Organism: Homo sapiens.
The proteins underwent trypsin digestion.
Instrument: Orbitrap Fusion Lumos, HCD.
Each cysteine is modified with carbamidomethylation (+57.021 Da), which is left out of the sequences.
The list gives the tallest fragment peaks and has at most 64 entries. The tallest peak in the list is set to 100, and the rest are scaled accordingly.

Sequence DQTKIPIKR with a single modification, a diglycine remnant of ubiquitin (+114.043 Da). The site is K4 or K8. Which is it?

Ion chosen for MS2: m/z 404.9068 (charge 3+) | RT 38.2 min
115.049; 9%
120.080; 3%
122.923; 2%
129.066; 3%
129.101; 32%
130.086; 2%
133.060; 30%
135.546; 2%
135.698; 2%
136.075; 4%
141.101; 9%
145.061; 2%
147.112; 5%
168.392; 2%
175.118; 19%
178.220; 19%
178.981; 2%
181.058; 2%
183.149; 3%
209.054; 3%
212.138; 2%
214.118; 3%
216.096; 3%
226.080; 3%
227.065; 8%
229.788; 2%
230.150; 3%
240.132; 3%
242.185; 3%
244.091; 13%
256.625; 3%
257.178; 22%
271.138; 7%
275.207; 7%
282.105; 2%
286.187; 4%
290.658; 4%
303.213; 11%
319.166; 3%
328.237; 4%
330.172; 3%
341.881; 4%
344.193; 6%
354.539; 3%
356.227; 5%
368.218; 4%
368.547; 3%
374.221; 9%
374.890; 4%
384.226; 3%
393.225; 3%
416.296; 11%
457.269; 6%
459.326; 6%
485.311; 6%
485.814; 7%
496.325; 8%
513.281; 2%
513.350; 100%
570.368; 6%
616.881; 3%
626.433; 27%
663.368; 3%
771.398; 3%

On the basis of y4^2 at 257.178, y4 at 513.350 and y5 at 626.433, the site that fits is K4, not K8. Site assignment: K4 (DQTK[GG]IPIKR).

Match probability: 99%
Ion assignments: 175.118 (y1), 216.096 (a2), 226.080 (b2-H2O), 227.065 (b2-NH3), 242.185 (int. IK), 244.091 (b2), 257.178 (y4^2), 286.187 (y2-NH3), 303.213 (y2), 344.193 (int. TK[GG]), 356.227 (int. K[GG]I), 416.296 (y3), 485.311 (y7^2), 485.814 (y7^2 isotope), 496.325 (y4-NH3), 513.350 (y4), 626.433 (y5)